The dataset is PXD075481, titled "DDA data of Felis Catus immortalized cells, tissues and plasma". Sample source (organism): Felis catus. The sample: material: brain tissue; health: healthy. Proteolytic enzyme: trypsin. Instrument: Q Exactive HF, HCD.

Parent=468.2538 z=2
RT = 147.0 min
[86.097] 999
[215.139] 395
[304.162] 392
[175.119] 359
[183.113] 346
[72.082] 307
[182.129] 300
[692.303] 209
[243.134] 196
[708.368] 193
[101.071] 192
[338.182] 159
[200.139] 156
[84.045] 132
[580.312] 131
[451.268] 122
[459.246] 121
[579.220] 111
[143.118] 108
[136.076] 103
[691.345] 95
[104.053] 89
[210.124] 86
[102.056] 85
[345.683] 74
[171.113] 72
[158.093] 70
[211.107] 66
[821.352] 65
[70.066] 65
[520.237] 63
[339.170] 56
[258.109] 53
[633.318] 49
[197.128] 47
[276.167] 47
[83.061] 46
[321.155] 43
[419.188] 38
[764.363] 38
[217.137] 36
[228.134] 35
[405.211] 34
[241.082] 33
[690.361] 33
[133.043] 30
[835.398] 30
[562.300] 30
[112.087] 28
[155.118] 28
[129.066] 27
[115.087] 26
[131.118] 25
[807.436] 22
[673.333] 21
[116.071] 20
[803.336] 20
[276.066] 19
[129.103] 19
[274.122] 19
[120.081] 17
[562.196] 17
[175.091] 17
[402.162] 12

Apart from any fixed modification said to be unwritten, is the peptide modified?
Negative.

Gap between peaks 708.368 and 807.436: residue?
A residue mass of 99.068, that of valine (V), matches the observed gap of 99.068.

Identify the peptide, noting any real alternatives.
QVQELYR
P(correct): 99%

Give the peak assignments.
| m/z | ion |
|---|---|
| 72.082 | immonium V |
| 84.045 | immonium E-H2O |
| 86.097 | immonium L/I |
| 101.071 | a1 |
| 102.056 | immonium E |
| 112.087 | immonium R-NH3 |
| 136.076 | immonium Y |
| 158.093 | y1-NH3 |
| 175.119 | y1 |
| 200.139 | a2 |
| 210.124 | b2-H2O |
| 211.107 | b2-NH3 |
| 228.134 | b2 |
| 258.109 | internal-QE |
| 321.155 | y2-NH3 |
| 338.182 | y2 |
| 339.170 | b3-NH3 |
| 345.683 | y5-H2O++ |
| 451.268 | y3 |
| 459.246 | parent-H2O++ |
| 562.300 | y4-H2O |
| 580.312 | y4 |
| 690.361 | y5-H2O |
| 691.345 | y5-NH3 |
| 708.368 | y5 |
| 807.436 | y6 |
Another precursor seems to contribute: LELC[+57.0215]DER (2+), giving b2 243.134, y2 304.162, y3 419.188, y4 579.220, y5 692.303, y6 821.352